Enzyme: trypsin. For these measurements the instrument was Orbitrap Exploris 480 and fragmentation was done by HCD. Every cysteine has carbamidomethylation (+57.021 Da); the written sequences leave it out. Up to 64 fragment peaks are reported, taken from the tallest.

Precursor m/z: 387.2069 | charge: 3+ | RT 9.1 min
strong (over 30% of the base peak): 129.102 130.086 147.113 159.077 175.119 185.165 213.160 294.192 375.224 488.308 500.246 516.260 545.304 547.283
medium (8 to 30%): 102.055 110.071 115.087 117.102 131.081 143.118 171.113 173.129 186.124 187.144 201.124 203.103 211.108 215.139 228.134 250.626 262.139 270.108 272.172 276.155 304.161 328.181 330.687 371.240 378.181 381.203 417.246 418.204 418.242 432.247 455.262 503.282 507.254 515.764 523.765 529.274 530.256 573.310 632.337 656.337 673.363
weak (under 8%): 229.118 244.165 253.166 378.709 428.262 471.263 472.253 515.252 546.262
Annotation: 102.055: immonium E, 129.102: y1-18, 130.086: y1-17, 147.113: y1, 250.626: b4^2, 253.166: b2-17, 262.139: y2, 330.687: y5^2, 381.203: precursor-18^3, 418.242: y3, 472.253: a4, 500.246: b4, 507.254: b8^2, 515.252: y8-17^2, 523.765: y8^2, 529.274: y4-18, 530.256: y4-17, 547.283: y4
Sequence: IRDDIERDK
Match confidence: 0.99
Elemental formula: C47H82N16O18
Calculated mass: 1158.5993 Da
Explained intensity: 29%
Cleavages seen: 6 of 8